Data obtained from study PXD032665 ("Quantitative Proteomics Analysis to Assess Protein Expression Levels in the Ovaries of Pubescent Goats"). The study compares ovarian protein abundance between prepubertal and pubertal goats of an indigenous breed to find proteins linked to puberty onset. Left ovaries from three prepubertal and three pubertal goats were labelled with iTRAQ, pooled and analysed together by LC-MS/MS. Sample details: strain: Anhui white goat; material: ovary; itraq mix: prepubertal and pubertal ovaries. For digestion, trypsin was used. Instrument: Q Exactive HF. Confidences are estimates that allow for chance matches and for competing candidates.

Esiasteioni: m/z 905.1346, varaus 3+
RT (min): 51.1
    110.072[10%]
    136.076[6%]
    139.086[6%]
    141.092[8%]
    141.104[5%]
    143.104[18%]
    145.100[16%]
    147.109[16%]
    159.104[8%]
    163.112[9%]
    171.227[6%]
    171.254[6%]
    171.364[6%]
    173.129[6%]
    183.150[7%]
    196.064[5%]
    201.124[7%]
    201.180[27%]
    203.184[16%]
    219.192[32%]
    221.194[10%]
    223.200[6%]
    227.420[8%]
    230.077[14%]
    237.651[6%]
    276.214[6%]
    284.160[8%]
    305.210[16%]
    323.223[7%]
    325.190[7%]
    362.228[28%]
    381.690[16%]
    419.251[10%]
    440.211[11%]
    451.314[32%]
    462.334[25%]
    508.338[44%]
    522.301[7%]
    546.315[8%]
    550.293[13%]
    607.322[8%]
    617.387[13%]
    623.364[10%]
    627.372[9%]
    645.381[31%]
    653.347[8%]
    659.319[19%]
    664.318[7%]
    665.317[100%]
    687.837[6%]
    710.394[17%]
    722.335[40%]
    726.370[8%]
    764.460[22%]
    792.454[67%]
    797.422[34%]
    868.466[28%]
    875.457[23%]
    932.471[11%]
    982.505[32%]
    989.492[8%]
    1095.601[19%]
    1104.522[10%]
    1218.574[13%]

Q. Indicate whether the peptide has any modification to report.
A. Yes, it carries an iTRAQ 8-plex tag on the N-terminus, carbamidomethylation on D18 and an iTRAQ 8-plex tag on K19.

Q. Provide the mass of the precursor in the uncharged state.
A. That works out to 2712.382 Da: (m/z − 1.00728) × 3.

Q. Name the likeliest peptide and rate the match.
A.
- [+304.2054]-NMDPLNDNVTSLLNASSD[+57.0215]K[+304.2054] [90%]

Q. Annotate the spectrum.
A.
305.210  cleaved tag
419.251  b1
440.211  int. DPLN
451.314  y1
522.301  a2
550.293  b2
623.364  y2
665.317  b3
710.394  y3
797.422  y4
868.466  y5
875.457  b5
982.505  y6
989.492  b6
1095.601  y7
1104.522  b7
1218.574  b8

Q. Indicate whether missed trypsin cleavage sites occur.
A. Zero missed sites.

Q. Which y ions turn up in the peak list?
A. y1, y2, y3, y4, y5, y6 and y7.

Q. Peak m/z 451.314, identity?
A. The peak at m/z 451.314 is y1: the last residue (K), charge 1+.

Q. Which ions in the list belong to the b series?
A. b1, b2, b3, b5, b6, b7 and b8.